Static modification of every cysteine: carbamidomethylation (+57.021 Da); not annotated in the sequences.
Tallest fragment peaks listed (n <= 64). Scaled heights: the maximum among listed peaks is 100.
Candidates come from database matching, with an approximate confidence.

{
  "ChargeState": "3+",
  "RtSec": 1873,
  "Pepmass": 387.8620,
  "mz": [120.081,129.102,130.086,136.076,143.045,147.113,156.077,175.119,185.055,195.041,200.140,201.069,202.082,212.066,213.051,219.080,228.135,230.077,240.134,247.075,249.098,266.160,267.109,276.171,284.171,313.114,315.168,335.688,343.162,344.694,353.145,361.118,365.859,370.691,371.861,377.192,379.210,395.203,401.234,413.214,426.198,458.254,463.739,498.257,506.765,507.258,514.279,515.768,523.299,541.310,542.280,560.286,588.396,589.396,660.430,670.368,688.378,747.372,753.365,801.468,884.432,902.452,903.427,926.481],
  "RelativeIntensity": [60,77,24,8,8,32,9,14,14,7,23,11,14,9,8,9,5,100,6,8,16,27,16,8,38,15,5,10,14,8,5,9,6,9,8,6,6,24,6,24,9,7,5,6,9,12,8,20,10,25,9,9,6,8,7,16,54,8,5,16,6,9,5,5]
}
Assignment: MDNIFKEHK
Chance of being right: 0.99
Mods: none
Chemical formula: C51H80N14O15S
Matched intensity: 74%
Bond coverage: 8 of 8
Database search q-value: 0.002
Termini: one end was not made by the enzyme
Residues whose order the peaks leave open: none
Interpreted peaks:
* 230.08 = internal-DN
* 129.10 = y1-H2O
* 120.08 = Imm-F
* 688.38 = y5
* 284.17 = y2
* 147.11 = y1
* 266.16 = y2-H2O
* 541.31 = y4
* 413.21 = y3
* 130.09 = y1-NH3
* 395.20 = y3-H2O
* 200.14 = internal-NI-CO
* 515.77 = y8 2+
* 267.11 = internal-EH
* 670.37 = y5-H2O
* 801.47 = y6
* 249.10 = internal-EH-H2O
* 202.08 = internal-DN-CO
* 343.16 = internal-DNI
* 507.26 = y8-NH3 2+
* 523.30 = y4-H2O
* 335.69 = y5-H2O 2+
* 506.77 = y8-H2O 2+
* 361.12 = b3
* 219.08 = a2
* 247.08 = b2
* 276.17 = internal-FK
* 344.69 = y5 2+
* 458.25 = y7 2+
* 401.23 = y6 2+
* 228.14 = internal-NI

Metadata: Enzymatic digestion was performed using trypsin. The peptides were measured on Q Exactive HF.